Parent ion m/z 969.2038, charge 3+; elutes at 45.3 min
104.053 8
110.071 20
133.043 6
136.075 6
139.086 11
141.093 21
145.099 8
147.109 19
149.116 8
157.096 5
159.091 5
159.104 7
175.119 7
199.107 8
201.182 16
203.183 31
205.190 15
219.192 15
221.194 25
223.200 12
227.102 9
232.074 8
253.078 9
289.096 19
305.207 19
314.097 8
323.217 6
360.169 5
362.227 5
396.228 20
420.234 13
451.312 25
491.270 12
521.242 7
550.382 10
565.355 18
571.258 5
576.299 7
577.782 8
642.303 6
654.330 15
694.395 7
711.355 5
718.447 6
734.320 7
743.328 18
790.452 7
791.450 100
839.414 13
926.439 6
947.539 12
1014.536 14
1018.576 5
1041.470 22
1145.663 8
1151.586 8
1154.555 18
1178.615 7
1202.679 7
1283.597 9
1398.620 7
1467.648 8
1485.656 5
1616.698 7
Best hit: K(+304.21)WVAENLGPTLLQHGYEDVK(+304.21) (prob. 90%)
Mods: an iTRAQ 8-plex tag on K1 and an iTRAQ 8-plex tag on K20; Chemical formula: C119[13C]14H209N33[15N]2O37; Monoisotopic mass: 2904.5959 Da; Error: -2.2 ppm; Explained intensity: 16%; Measured neutral mass: 2904.590 Da; Residues whose order the peaks leave open: K1-V3, A4-L7, P9-Q13, G15-D18
Fragment ions:
110.071  imm(H)
136.075  imm(Y)
159.091  imm(W)
451.312  y1
550.382  y2
576.299  y7^2
718.447  b3
1014.536  y6
1145.663  b7
1151.586  y7
1178.615  b18^2
1202.679  b8

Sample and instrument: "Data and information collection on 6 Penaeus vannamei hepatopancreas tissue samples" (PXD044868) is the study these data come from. The origin of the sample is Penaeus vannamei. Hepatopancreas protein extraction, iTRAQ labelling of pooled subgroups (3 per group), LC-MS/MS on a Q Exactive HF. Sample conditions: material: hepatopancreas; treatment: white spot syndrome virus infection; time: 12 h post infection. Protease: trypsin. The instrument was Q Exactive HF.